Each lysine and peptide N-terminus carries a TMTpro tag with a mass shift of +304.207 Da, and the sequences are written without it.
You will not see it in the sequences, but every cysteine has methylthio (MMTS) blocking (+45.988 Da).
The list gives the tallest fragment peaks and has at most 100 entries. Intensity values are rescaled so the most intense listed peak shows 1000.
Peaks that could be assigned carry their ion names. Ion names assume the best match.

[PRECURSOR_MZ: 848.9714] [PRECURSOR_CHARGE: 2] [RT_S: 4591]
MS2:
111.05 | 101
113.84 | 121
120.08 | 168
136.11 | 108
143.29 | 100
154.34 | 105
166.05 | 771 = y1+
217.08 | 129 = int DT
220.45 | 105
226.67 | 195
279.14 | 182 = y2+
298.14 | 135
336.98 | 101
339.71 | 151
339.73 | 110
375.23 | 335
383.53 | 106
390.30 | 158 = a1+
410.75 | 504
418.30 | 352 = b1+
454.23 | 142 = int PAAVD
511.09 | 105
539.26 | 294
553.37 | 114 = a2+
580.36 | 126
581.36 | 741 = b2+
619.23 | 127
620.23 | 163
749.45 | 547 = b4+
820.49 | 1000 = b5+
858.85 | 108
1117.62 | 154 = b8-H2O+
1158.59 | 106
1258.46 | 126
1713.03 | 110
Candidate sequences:
1) LYPAAVDTIVAIM(+15.99) | 0.99
Monoisotopic mass: 1695.9442 Da
Share of listed intensity explained: 54%
Cleavages seen: 6 of 12
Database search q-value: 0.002
Stretches of unproven order: P3-A4, V6-A11

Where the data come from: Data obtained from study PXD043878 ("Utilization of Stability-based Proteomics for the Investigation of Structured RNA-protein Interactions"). The sample derives from Homo sapiens. Conditions of this sample: strain: LNCaP; material: nuclear lysate. Digestion: trypsin. Fragmentation: HCD; instrument: Orbitrap Exploris 480.